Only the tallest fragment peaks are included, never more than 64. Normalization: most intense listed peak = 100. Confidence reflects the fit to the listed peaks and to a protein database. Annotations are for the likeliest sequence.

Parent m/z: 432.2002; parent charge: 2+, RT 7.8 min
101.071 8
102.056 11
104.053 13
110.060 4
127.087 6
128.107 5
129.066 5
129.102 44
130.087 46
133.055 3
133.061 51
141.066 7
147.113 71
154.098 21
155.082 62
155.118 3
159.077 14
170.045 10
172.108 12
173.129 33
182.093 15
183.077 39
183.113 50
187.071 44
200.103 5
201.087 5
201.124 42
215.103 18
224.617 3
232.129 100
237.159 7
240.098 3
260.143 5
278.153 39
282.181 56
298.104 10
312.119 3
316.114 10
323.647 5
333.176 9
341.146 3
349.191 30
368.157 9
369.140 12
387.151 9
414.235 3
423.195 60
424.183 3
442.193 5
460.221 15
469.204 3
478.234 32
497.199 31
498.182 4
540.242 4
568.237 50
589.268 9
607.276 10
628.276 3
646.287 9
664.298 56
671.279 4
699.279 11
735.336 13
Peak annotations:
y1	147.113
y2	278.153
y3	349.191
y4	478.234
y5	607.276
y6	664.298
y7	735.336
b2	200.103
y1-H2O	129.102
y1-NH3	130.087
y2-H2O	260.143
y4-H2O	460.221
y5-H2O	589.268
y6-H2O	646.287
y6-H2O++	323.647
b2-H2O	182.093
b2-NH3	183.077
b3-NH3	240.098
b4-H2O	368.157
b4-NH3	369.140
b5-H2O	497.199
b5-NH3	498.182
b6-H2O	568.237
b7-H2O	699.279
a1	101.071
a2	172.108
precursor-H2O++	423.195
internal-AG	129.066
internal-GE-CO	159.077
internal-GE	187.071
internal-EA	201.087
internal-GEE-H2O	298.104
internal-GEE	316.114
internal-AGEE	387.151
immonium E	102.056
immonium M	104.053
First choice: QAGEEAMK
Match confidence: 0.99
Not ruled out: none
PTMs: none; Monoisotopic mass: 862.3855 Da; Precursor error: +0.4 ppm; Explained intensity: 59%; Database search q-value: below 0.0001; Order not fixed by the main ion series: none

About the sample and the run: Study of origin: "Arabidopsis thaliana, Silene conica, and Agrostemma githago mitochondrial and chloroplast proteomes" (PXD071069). The sample: organism: Arabidopsis thaliana; strain: Col-0; material: purified chloroplasts from rosette leaves; time: about 9 weeks after sowing; medium: potting mix, short day (10 h light); extract: PreOmics iST lysis, S-trap tryptic digest. Cleaved with trypsin. Which instrument and fragmentation? Q Exactive HF and HCD.